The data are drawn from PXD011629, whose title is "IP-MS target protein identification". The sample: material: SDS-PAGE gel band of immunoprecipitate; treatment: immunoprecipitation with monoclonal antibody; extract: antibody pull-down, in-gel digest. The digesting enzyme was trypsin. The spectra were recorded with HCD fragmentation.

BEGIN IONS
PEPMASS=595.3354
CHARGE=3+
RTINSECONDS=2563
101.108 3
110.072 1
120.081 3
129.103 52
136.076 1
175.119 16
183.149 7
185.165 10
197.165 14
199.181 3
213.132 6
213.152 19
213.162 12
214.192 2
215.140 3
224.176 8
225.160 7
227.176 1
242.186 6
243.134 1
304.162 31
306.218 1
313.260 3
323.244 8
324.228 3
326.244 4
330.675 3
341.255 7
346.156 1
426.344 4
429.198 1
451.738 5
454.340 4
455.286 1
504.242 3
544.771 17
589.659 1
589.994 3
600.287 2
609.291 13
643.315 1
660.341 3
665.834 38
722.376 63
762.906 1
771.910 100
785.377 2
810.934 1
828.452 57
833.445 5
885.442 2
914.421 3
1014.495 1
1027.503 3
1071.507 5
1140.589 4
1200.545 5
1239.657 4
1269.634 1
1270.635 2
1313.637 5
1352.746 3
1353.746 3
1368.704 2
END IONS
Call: KLVILEGELERAEER
How sure: almost certain, 99%
Mods: none | Precursor error: +0.2 ppm | Explained intensity: 77% | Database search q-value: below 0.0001
Fragment annotation: 101.11: a1, 175.12: y1, 185.17: internal LV-CO, 199.18: internal IL-CO, 213.16: internal LV, 214.19: a2, 215.14: internal LE-CO, 224.18: b2-H2O, 225.16: b2-NH3, 227.18: internal IL, 242.19: b2, 243.13: internal LE, 304.16: y2, 313.26: a3, 323.24: b3-H2O, 324.23: b3-NH3, 326.24: internal LVI, 330.68: y5++, 341.26: b3, 426.34: a4, 429.20: internal LEGE, 451.74: y7++, 454.34: b4, 455.29: internal VILE, 504.24: y4, 544.77: y9++, 589.66: parent-NH3+++, 600.29: y10-H2O++, 609.29: y10++, 643.32: y5-NH3, 660.34: y5, 665.83: y11++, 722.38: y12++, 762.91: y13-H2O++, 771.91: y13++, 828.45: y14++, 885.44: y7-NH3, 1014.50: y8-NH3, 1071.51: y9-NH3, 1200.55: y10-NH3, 1313.64: y11-NH3